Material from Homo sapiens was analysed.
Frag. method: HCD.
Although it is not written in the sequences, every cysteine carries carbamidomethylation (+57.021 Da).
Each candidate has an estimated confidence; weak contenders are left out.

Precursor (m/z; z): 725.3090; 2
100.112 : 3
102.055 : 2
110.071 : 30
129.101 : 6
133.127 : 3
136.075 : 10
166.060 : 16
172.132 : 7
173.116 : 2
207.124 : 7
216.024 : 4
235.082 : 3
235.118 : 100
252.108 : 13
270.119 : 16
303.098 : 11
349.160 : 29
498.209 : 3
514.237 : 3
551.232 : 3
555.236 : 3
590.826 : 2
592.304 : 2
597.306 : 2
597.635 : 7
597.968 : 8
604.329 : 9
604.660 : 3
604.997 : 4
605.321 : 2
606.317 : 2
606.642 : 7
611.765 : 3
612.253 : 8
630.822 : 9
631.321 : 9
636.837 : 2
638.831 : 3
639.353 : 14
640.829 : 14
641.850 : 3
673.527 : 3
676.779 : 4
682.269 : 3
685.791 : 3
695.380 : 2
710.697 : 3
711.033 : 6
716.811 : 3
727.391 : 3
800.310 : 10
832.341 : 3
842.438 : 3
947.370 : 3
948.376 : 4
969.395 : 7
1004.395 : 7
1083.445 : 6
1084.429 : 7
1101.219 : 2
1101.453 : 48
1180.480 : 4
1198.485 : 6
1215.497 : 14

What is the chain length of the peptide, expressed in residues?
14 residues in total.

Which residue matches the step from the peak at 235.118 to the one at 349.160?
Gap 114.042: asparagine (N), residue mass 114.043.

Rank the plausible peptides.
PHNPGFGMGGPMHN (prob. 0.99)

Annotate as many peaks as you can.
{"110.071": "immonium H", "207.124": "a_2", "235.118": "b_2", "252.108": "y_2-H2O", "270.119": "y_2", "349.160": "b_3", "498.209": "y_4", "551.232": "y_11²⁺", "555.236": "y_5", "612.253": "y_6", "676.779": "y_13²⁺", "800.310": "y_8", "947.370": "y_9", "948.376": "y_9+i", "1004.395": "y_10", "1084.429": "y_11-NH3", "1101.453": "y_11", "1180.480": "b_12", "1198.485": "y_12-NH3", "1215.497": "y_12"}

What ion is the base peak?
m/z 235.118 corresponds to b_2, i.e. the first 2 residues (PH), charge 1+.

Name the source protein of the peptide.
Interleukin enhancer-binding factor 3 (ILF3, Q12906), residues 618 to 631.

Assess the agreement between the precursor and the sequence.
With a calculated m/z of 725.3112, the error comes to -3.0 ppm.

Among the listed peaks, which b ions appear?
b2, b3 and b12.